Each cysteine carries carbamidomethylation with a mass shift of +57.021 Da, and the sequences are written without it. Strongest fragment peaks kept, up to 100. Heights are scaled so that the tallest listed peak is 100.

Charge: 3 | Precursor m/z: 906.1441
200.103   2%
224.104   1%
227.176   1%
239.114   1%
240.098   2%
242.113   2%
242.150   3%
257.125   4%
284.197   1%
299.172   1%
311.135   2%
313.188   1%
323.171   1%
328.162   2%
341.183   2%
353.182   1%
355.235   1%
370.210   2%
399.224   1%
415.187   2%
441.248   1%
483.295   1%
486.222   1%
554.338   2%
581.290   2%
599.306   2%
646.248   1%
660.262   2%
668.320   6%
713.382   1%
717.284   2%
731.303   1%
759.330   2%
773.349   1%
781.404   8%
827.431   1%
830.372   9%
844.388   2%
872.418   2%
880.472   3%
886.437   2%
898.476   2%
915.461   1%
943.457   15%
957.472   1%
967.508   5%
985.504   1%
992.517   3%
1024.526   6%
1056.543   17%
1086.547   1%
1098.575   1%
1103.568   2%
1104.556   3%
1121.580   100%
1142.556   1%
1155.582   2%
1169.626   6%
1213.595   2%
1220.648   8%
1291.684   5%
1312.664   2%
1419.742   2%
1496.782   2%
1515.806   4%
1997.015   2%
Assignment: IAVDEACAILLQQAVPGSVLSCVFR, probability 0.99
Calculated monoisotopic mass: 2715.4088 Da
Precursor mass error: +0.6 ppm
Backbone bonds with an ion: 18 of 24
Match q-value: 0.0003
Precursor neutral mass: 2715.410 Da
Order not fixed by the main ion series: I1-V3, E5-A6, C22-R25
What each peak is: 1121.580 [y10+], 1056.543 [b10+], 943.457 [b9+], 830.372 [b8+], 781.404 [y6+], 1220.648 [y11+], 668.320 [y5+], 1024.526 [y9+], 1169.626 [b11+], 1291.684 [y12+], 967.508 [y8+], 257.125 [internal-QQ], 1104.556 [y10-NH3+], 242.150 [internal-LQ], 880.472 [y7+], 1419.742 [y13+], 1103.568 [y10-H2O+], 759.330 [b7+], 370.210 [internal-LQQ], 1496.782 [b14+], 328.162 [internal-QQA], 581.290 [y4+], 599.306 [b6+], 341.183 [internal-VPGS], 242.113 [internal-PGS], 200.103 [internal-QA], 355.235 [internal-LLQ], 915.461 [a9+], 299.172 [internal-QAV], 227.176 [internal-IL], 399.224 [b4+], 284.197 [b3+], 441.248 [internal-LQQA], 483.295 [internal-LLQQ], 224.104 [internal-PGS-H2O]

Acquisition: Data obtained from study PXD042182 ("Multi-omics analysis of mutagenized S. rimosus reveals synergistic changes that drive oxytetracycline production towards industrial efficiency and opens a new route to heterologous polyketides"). The sample analysed here came from Streptomyces rimosus subsp. rimosus. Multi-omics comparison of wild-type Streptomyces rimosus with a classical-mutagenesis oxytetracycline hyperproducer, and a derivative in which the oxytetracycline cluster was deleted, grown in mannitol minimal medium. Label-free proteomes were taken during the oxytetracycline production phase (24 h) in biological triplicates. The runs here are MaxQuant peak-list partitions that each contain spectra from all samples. The peptides result from digestion with trypsin. Acquisition instrument: Q Exactive HF. The software merged each recognised isotope cluster into one peak at charge 1.